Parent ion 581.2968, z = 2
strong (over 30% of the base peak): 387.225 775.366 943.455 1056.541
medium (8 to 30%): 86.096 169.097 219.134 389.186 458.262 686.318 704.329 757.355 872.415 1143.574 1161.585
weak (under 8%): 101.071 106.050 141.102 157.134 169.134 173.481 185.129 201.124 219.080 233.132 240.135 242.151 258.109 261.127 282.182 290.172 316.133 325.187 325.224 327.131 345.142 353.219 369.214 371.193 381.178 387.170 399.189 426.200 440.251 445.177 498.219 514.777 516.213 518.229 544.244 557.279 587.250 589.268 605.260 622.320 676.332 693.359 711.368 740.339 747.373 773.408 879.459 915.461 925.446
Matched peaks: 106.050: y1; 219.134: y2; 290.172: y3; 387.225: y4; 458.262: y5; 773.408: y8; 261.127: b2; 389.186: b3; 518.229: b4; 605.260: b5; 704.329: b6; 775.366: b7; 872.415: b8; 943.455: b9; 1056.541: b10; 201.124: y2-H2O; 369.214: y4-H2O; 440.251: y5-H2O; 325.187: b3-CH4SO; 587.250: b5-H2O; 686.318: b6-H2O; 711.368: b7-CH4SO; 757.355: b7-H2O; 879.459: b9-CH4SO; 925.446: b9-H2O; 233.132: a2; 676.332: a6; 747.373: a7; 915.461: a9; 1161.585: p; 141.102: int AP-CO; 157.134: int AL-CO; 169.097: int AP; 185.129: int AL; 240.135: int APA; 242.151: int LQ; 258.109: int QE; 282.182: int PAL; 327.131: int QES-H2O; 345.142: int QES; 353.219: int APAL; 371.193: int LQE; 86.096: imm(L/I); 101.071: imm(Q)
Candidate peptides:
1) M[Oxidation]LQESVAPALS	99%
Modified residues: oxidation on M1; Monoisotopic mass: 1160.5747 Da; Mass error: +3.7 ppm; Explained intensity: 91%; Bonds covered: 9 of 10; Source protein: Potassium voltage-gated channel subfamily E member 4 (KCNE4, Q8WWG9); Species: Homo sapiens

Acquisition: The sample is from Homo sapiens. The sample: run type: fraction series; strain: SK-N-MC expressing HLA-A*02:01; material: cells; health: Ewing sarcoma; treatment: untreated; extract: HLA class I peptides (bb7.2 immunoprecipitation); fraction: 7. The peptides under study were measured in the absence of a protease digestion step. Instrument used: Orbitrap Fusion.